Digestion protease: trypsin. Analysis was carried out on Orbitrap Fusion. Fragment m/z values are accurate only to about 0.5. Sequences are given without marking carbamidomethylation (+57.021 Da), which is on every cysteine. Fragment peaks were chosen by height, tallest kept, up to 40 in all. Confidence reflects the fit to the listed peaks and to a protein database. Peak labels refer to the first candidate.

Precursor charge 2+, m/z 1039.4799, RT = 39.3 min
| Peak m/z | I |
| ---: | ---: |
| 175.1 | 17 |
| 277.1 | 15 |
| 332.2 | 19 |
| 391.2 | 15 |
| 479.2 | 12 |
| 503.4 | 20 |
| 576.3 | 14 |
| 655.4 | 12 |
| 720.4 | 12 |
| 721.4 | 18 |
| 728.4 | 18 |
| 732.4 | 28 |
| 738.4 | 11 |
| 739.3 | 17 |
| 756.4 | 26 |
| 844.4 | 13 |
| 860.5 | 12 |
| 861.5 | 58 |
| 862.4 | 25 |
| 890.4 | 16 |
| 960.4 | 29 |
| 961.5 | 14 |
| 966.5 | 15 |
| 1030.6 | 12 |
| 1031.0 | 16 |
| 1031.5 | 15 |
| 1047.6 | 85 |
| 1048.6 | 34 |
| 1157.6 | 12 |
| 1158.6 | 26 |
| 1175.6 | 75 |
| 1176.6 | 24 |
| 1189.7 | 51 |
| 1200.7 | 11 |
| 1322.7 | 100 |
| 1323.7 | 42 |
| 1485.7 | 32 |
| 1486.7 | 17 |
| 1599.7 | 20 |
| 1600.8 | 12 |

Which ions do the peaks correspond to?
503.4 y4; 732.4 y6 +ND; 861.5 y7 +E; 960.4 y8 +V; 1047.6 y9 +S; 1175.6 y10 +Q; 1322.7 y11 +F; 1485.7 y12 +Y; 1599.7 y13 +N; 479.2 b4; 756.4 b6 +NY; 1031.5 b8 +FQ; 844.4 y7-NH3; 1157.6 y10-H2O; 1158.6 y10-NH3; 332.2 b3-H2O; 576.3 b5-NH3; 738.4 b6-H2O; 739.3 b6-NH3; 728.4 a6; 175.1 y1 or a2; 862.4 y7 M+1; 961.5 y8 M+1; 1048.6 y9 M+1; 1176.6 y10 M+1; 1323.7 y11 M+1; 1486.7 y12 M+1; 1600.8 y13 M+1

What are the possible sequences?
TTFENYFQSVENDNTLR
How sure: 99%

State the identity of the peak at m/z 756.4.
The peak at m/z 756.4 is the ion b6, which here means the first 6 residues (TTFENY), charge 1+.

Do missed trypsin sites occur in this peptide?
No site was missed.

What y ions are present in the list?
y4, y6, y7, y8, y9, y10, y11, y12 and y13.